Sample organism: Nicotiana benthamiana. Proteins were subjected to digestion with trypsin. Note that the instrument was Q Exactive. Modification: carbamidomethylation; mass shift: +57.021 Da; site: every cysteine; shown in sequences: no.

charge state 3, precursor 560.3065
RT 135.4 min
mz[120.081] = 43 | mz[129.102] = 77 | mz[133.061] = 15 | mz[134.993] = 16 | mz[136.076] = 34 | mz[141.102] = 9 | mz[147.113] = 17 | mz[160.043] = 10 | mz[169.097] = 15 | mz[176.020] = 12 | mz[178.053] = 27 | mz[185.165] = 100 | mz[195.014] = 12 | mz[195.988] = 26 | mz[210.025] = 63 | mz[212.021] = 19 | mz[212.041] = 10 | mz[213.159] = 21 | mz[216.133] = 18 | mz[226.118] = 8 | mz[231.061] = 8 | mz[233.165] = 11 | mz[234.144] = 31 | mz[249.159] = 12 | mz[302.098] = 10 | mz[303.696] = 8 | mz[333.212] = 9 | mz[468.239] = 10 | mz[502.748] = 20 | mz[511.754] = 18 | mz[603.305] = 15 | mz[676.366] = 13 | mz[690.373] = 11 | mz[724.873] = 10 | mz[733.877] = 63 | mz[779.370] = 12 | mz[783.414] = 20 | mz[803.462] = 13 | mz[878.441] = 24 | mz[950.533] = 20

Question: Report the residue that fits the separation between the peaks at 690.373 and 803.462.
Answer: Delta = 113.089; match: leucine or isoleucine (L/I) (residue mass 113.084).

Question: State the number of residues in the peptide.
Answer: It contains 15 residues.

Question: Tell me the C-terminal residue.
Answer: Lysine, i.e. K.

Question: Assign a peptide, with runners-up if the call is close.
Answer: LVDDASKFLNDKVSK
Assignment confidence: confident

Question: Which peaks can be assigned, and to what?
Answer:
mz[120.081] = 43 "imm F" | mz[129.102] = 77 "y1-H2O" | mz[133.061] = 15 "unassigned" | mz[134.993] = 16 "unassigned" | mz[136.076] = 34 "unassigned" | mz[141.102] = 9 "unassigned" | mz[147.113] = 17 "y1" | mz[160.043] = 10 "unassigned" | mz[169.097] = 15 "unassigned" | mz[176.020] = 12 "unassigned" | mz[178.053] = 27 "unassigned" | mz[185.165] = 100 "a2" | mz[195.014] = 12 "unassigned" | mz[195.988] = 26 "unassigned" | mz[210.025] = 63 "unassigned" | mz[212.021] = 19 "unassigned" | mz[212.041] = 10 "unassigned" | mz[213.159] = 21 "b2" | mz[216.133] = 18 "y2-H2O" | mz[226.118] = 8 "unassigned" | mz[231.061] = 8 "int. DD" | mz[233.165] = 11 "unassigned" | mz[234.144] = 31 "y2" | mz[249.159] = 12 "unassigned" | mz[302.098] = 10 "int. DDA" | mz[303.696] = 8 "unassigned" | mz[333.212] = 9 "y3" | mz[468.239] = 10 "unassigned" | mz[502.748] = 20 "unassigned" | mz[511.754] = 18 "unassigned" | mz[603.305] = 15 "unassigned" | mz[676.366] = 13 "y12++" | mz[690.373] = 11 "y6" | mz[724.873] = 10 "y13-H2O++" | mz[733.877] = 63 "y13++" | mz[779.370] = 12 "unassigned" | mz[783.414] = 20 "y14++" | mz[803.462] = 13 "y7" | mz[878.441] = 24 "unassigned" | mz[950.533] = 20 "y8"

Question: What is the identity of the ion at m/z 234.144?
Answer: The peak at m/z 234.144 is y2: the last 2 residues (SK), charge 1+.

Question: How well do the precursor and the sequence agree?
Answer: That is an error of +2.3 ppm, since the calculated m/z is 560.3052.